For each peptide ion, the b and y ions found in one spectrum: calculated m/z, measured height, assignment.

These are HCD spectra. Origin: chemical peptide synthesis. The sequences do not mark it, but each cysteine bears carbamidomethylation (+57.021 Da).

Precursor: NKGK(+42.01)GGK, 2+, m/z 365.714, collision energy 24
488.2827 = 100 "y5", 308.6925 = 32 "y6^2", 261.1557 = 10 "y3", 616.3777 = 9 "y6", 243.1452 = 8 "b2"
470.2722 = 7 "b4", 147.1128 = 6 "y1", 431.2613 = 5 "y4", 584.3151 = 4 "b6", 204.1343 = 2 "y2"

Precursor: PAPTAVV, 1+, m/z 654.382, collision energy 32
486.2922 = 100 "y5", 438.2347 = 62 "b5", 537.3031 = 52 "b6", 169.0972 = 20 "b2", 367.1976 = 20 "b4"
557.3293 = 10 "y6", 217.1547 = 4 "y2", 288.1918 = 4 "y3", 266.1499 = 3 "b3", 389.2395 = 3 "y4"

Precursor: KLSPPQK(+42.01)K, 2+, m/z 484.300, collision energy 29
726.4145 = 100 "y6", 639.3824 = 91 "y5", 839.4985 = 32 "y7", 542.3297 = 26 "y4", 242.1863 = 20 "b2"
329.2183 = 16 "b3", 317.2183 = 12 "y2", 320.1949 = 8 "y5^2", 821.4880 = 8 "b7", 147.1128 = 7 "y1"
651.3824 = 4 "b6", 363.7109 = 3 "y6^2", 411.2476 = 2 "b7^2", 445.2769 = 2 "y3"

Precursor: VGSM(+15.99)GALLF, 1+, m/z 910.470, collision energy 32
632.3073 = 100 "b7", 519.2231 = 77 "b6", 391.1646 = 30 "b4", 745.3913 = 28 "b8", 244.1292 = 22 "b3"
166.0863 = 16 "y1", 279.1703 = 13 "y2", 448.1860 = 10 "b5"

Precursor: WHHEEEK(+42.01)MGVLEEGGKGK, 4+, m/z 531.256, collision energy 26
603.7535 = 100 "b9^2", 653.2877 = 81 "b10^2", 704.3574 = 80 "y7", 509.7225 = 56 "b7^2", 575.3148 = 46 "y6"
446.2722 = 43 "y5", 487.2693 = 37 "y10^2", 552.7896 = 34 "y11^2", 409.2243 = 28 "y8^2", 817.4414 = 23 "y8"
709.8297 = 21 "b11^2", 774.3510 = 15 "b12^2", 645.9791 = 14 "y17^3", 575.2427 = 13 "b8^2", 637.8423 = 11 "y12^2"
223.6397 = 9 "y5^2", 424.6697 = 8 "b6^2", 425.5640 = 8 "y12^3", 1206.4996 = 8 "b9", 352.6823 = 7 "y7^2"
389.2507 = 7 "y4", 848.3322 = 7 "b6", 1018.4377 = 7 "b7", 288.1610 = 6 "y6^2", 402.8381 = 6 "b9^3"
324.1455 = 4 "b2", 461.2044 = 4 "b3", 600.2928 = 4 "y16^3", 640.2966 = 4 "b16^3", 719.2896 = 4 "b5"
147.1128 = 3 "y1", 360.1484 = 3 "b5^2", 458.7585 = 3 "y9^2", 702.3636 = 3 "y13^2", 973.5313 = 3 "y10"
204.1343 = 2 "y2", 368.8621 = 2 "y11^3", 590.2470 = 2 "b4", 1305.5681 = 2 "b10"

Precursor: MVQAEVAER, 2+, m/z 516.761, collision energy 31
802.4053 = 100 "y7", 674.3468 = 75 "y6", 231.1162 = 32 "b2", 603.3097 = 30 "y5", 375.1987 = 29 "y3"
474.2671 = 24 "y4", 359.1747 = 20 "b3", 175.1190 = 14 "y1", 901.4738 = 10 "y8", 401.7063 = 9 "y7^2"
304.1616 = 6 "y2", 430.2119 = 4 "b4", 559.2545 = 2 "b5"

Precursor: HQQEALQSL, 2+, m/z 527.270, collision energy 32
594.2631 = 100 "b5", 707.3471 = 77 "b6", 219.1339 = 59 "y2", 132.1019 = 48 "y1", 835.4057 = 33 "b7"
523.2260 = 29 "b4", 266.1248 = 21 "b2", 297.6352 = 16 "b5^2", 110.0706 = 11 "immonium H", 262.1166 = 8 "b4^2"
354.1772 = 8 "b6^2", 394.1833 = 8 "b3", 347.1925 = 5 "y3"

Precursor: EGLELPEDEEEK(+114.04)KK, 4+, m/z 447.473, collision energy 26
623.3015 = 100 "y9^2", 415.8701 = 83 "y9^3", 574.7751 = 32 "y8^2", 510.2538 = 27 "y7^2", 429.1980 = 18 "b4"
300.1554 = 8 "b3", 452.7404 = 5 "y6^2", 542.2820 = 5 "b5", 1019.5004 = 4 "y7", 147.1128 = 3 "y1"
187.0713 = 3 "b2", 259.1765 = 3 "y3^2", 388.2191 = 3 "y5^2", 517.3456 = 3 "y3", 646.3882 = 3 "y4"
775.4308 = 2 "y5", 275.2078 = 1 "y2", 453.5648 = 1 "y10^3", 904.4734 = 1 "y6", 1148.5430 = 1 "y8"

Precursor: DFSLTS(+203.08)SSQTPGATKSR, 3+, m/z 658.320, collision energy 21
755.8708 = 100 "y13^2", 855.9288 = 32 "y15^2", 705.3470 = 19 "y12^2", 350.1347 = 14 "b3", 812.4128 = 14 "y14^2"
263.1026 = 13 "b2", 463.2187 = 8 "b4", 564.2664 = 5 "b5"